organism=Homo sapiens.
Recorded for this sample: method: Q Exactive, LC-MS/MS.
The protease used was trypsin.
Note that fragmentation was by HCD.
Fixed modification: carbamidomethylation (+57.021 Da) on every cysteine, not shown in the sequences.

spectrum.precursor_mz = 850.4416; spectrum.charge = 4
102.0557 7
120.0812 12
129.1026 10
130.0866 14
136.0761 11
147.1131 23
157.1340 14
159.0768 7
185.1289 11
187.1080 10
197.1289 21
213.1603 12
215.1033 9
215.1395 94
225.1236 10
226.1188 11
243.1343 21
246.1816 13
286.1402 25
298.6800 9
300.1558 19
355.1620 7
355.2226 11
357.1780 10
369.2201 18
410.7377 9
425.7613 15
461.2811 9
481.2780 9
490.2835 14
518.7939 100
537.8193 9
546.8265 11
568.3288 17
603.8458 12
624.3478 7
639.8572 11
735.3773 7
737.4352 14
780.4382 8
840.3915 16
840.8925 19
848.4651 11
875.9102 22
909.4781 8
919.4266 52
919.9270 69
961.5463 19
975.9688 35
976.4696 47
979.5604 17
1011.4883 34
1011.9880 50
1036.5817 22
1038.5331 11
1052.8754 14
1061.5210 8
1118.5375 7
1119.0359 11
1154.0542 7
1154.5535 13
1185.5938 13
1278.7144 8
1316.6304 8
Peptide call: ELPQERLLIADVAISASEFMFEETRNYVK
Posterior probability: 99%
Mods: none
Elemental formula: C152H240N38O48S
Calculated monoisotopic mass: 3397.7228 Da
Precursor mass error: +4.3 ppm
Cleavages seen: 17 of 28
Measured neutral mass: 3397.737 Da
Order taken from the database: E1-L2, P3-L8, S17-F19, T24-Y27
Explained peaks:
102.0557,a1
120.0812,Imm-F
129.1026,y1-H2O
130.0866,y1-NH3
136.0761,Imm-Y
147.1131,y1
157.1340,internal-IA-CO
159.0768,internal-SA
185.1289,internal-IA
187.1080,internal-DV-CO
215.1033,internal-DV
215.1395,a2
225.1236,b2-H2O
226.1188,internal-PQ
243.1343,b2
246.1816,y2
286.1402,internal-ADV
300.1558,internal-IAD
355.1620,internal-PQE
357.1780,internal-ADVA
481.2780,b8-H2O^2
490.2835,b8^2
537.8193,b9-H2O^2
546.8265,b9^2
624.3478,internal-PQERL
639.8572,b11^2
735.3773,b6-H2O
737.4352,internal-PQERLL
780.4382,y6
840.3915,y13^2
840.8925,y13^2+i
848.4651,b7-H2O
875.9102,y14^2
909.4781,y7
919.4266,y15^2
919.9270,y15^2+i
961.5463,b8-H2O
975.9688,y16^2
976.4696,y16^2+i
979.5604,b8
1011.4883,y17^2
1011.9880,y17^2+i
1038.5331,y8
1052.8754,y27^3
1118.5375,y19^2
1119.0359,y19^2+i
1154.0542,y20^2
1154.5535,y20^2+i
1185.5938,y9
1278.7144,b11
1316.6304,y10